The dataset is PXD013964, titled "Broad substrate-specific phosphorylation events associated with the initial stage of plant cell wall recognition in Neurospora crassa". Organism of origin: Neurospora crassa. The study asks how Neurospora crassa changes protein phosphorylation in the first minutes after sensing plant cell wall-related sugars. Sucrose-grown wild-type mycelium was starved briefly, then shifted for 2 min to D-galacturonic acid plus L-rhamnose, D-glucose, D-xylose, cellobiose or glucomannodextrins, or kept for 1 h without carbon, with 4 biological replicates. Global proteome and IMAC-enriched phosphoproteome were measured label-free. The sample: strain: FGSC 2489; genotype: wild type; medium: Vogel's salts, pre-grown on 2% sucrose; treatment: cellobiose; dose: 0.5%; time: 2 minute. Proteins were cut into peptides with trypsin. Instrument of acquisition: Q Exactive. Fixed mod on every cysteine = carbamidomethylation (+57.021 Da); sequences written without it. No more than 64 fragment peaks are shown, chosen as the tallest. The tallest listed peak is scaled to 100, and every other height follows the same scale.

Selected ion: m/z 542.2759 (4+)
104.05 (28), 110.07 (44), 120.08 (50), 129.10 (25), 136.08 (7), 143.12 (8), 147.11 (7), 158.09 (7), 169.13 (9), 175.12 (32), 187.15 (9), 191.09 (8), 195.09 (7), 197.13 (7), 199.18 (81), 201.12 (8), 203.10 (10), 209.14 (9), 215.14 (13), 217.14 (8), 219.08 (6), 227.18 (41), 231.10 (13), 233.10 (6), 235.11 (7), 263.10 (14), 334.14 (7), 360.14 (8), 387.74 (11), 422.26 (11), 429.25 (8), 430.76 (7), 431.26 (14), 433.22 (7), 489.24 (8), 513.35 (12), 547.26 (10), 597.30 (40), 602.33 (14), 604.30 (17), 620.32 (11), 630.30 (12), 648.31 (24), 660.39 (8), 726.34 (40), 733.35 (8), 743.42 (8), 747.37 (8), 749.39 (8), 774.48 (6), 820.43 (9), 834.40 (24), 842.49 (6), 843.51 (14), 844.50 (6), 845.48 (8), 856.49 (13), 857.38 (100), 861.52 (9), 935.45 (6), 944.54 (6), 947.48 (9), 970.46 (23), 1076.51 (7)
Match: RFENTVITEEITEGDEKR, probability 90%
Modifications: none; Molecular formula: C91H148N26O35; Matched intensity: 23%; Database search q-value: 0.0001; Order not fixed by the main ion series: R1-E3, I7-E10, G14-K17
Fragment matches:
104.05 28 none
110.07 44 none
120.08 50 imm F
129.10 25 none
136.08 7 none
143.12 8 none
147.11 7 none
158.09 7 y1-17
169.13 9 none
175.12 32 y1
187.15 9 none
191.09 8 none
195.09 7 none
197.13 7 none
199.18 81 none
201.12 8 none
203.10 10 none
209.14 9 none
215.14 13 none
217.14 8 none
219.08 6 none
227.18 41 none
231.10 13 none
233.10 6 none
235.11 7 none
263.10 14 none
334.14 7 none
360.14 8 TEE internal
387.74 11 none
422.26 11 none
429.25 8 none
430.76 7 none
431.26 14 none
433.22 7 b3
489.24 8 none
513.35 12 none
547.26 10 b4
597.30 40 none
602.33 14 none
604.30 17 y5
620.32 11 a5
630.30 12 b5-18
648.31 24 b5
660.39 8 none
726.34 40 none
733.35 8 y6
743.42 8 none
747.37 8 b6
749.39 8 none
774.48 6 none
820.43 9 none
834.40 24 y7
842.49 6 none
843.51 14 none
844.50 6 none
845.48 8 none
856.49 13 none
857.38 100 none
861.52 9 none
935.45 6 none
944.54 6 none
947.48 9 y8
970.46 23 none
1076.51 7 none